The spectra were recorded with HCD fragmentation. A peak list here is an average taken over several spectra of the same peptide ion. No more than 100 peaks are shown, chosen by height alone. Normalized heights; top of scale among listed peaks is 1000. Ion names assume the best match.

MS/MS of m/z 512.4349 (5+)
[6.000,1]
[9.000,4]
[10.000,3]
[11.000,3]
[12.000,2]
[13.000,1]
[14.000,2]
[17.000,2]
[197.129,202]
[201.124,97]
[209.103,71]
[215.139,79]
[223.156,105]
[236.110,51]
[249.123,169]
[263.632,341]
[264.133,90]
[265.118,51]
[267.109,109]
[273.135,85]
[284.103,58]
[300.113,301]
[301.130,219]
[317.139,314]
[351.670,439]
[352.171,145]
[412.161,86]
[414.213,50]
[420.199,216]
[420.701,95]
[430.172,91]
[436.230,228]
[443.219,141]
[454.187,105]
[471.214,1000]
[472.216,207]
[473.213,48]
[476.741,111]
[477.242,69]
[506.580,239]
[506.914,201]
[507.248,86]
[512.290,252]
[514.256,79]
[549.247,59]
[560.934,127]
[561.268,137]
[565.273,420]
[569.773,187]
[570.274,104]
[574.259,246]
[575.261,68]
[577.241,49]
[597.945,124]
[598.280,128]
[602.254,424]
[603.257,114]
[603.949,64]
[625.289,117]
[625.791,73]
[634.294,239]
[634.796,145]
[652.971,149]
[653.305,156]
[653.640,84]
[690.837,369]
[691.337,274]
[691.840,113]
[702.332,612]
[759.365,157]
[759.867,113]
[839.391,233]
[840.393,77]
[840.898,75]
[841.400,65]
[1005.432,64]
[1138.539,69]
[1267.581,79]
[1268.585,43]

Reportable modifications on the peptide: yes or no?
Yes. The peptide carries the following: carbamidomethylation on C1.

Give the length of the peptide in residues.
The peptide is 20 residues long.

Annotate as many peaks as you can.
{"436.230": "y(3) +FNR", "565.273": "y(4) +E", "702.332": "y(5) +H", "351.670": "y(5)++", "839.391": "y(6) +H", "420.199": "y(6)++", "476.741": "y(7)++ +I", "1138.539": "y(9) +GE", "569.773": "y(9)++", "1267.581": "y(10) +E", "634.294": "y(10)++", "690.837": "y(11)++ +L", "759.365": "y(12)++ +H", "506.580": "y(12)+++", "560.934": "y(13)+++ +Y", "603.949": "y(14)+++ +E", "652.971": "y(15)+++ +F", "317.139": "b(2) +C[+57.0215]R", "471.214": "b(4) +PG", "236.110": "b(4)++", "602.254": "b(5) +M", "625.289": "y(10)-H2O++", "300.113": "b(2)-NH3", "454.187": "b(4)-NH3", "443.219": "a(4)", "574.259": "a(5)", "267.109": "internal HE", "273.135": "internal YH-CO", "301.130": "internal YH", "412.161": "internal EYH-H2O", "414.213": "internal YHL", "430.172": "internal EYH", "577.241": "internal FEYH", "352.171": "y(5)++ isotope", "420.701": "y(6)++ isotope", "472.216": "b(4) isotope", "473.213": "b(4) 2nd isotope", "477.242": "y(7)++ isotope", "506.914": "y(12)+++ isotope", "507.248": "y(12)+++ 2nd isotope", "561.268": "y(13)+++ isotope", "570.274": "y(9)++ isotope", "575.261": "a(5) isotope", "603.257": "b(5) isotope", "625.791": "y(10)-H2O++ isotope", "634.796": "y(10)++ isotope", "653.305": "y(15)+++ isotope", "653.640": "y(15)+++ 2nd isotope", "691.337": "y(11)++ isotope", "691.840": "y(11)++ 2nd isotope", "759.867": "y(12)++ isotope", "840.393": "y(6) isotope", "841.400": "y(6) 2nd isotope", "1268.585": "y(10) isotope"}

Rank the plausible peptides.
C[+57.0215]RPGMFEYHLEGEIHHEFNR [0.99]

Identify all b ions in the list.
b2, b4 and b5.

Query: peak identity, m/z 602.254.
The ion b(5) accounts for m/z 602.254: the first 5 residues (CRPGM), charge 1+.

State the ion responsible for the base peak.
The peak at m/z 471.214 is the ion b(4), which here means the first 4 residues (CRPG), charge 1+.